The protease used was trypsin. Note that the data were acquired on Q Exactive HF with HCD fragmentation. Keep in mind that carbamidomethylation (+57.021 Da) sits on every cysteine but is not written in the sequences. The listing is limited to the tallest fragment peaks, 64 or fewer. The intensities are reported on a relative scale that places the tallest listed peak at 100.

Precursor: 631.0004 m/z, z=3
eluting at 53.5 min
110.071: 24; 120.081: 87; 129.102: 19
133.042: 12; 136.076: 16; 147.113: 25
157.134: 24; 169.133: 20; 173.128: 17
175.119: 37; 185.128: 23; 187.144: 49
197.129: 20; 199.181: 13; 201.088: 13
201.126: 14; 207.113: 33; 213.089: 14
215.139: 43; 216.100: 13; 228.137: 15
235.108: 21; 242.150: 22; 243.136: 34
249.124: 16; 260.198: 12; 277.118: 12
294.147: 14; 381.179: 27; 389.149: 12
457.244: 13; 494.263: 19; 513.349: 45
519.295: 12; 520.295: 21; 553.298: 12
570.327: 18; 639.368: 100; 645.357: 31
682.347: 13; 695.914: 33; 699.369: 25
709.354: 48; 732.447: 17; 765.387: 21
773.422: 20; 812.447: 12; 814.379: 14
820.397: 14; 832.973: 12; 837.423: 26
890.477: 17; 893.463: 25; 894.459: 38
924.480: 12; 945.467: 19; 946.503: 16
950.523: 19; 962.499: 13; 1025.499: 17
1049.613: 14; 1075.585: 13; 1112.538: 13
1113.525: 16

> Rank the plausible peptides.
  TLQNLEIELQSQLSM[+15.9949]K (99%)

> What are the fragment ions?
187.144 a(2); 709.354 y(6); 215.139 b(2); 645.357 y(6)-CH4SO; 381.179 y(3); 837.423 y(7); 147.113 y(1); 699.369 b(6); 197.129 b(2)-H2O; 129.102 y(1)-H2O; 494.263 y(4); 570.327 b(5); 820.397 y(7)-NH3; 294.147 y(2); 457.244 b(4); 682.347 b(6)-NH3; 277.118 y(2)-NH3; 812.447 b(7); 553.298 b(5)-NH3; 924.480 b(8)-NH3

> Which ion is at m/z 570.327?
m/z 570.327 = b(5); the first 5 residues (TLQNL), charge 1+.

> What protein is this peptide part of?
Keratin, type I cytoskeletal 14 (KRT14, F1MC11), residues 381 to 396.

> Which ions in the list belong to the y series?
y1, y2, y3, y4, y6 and y7.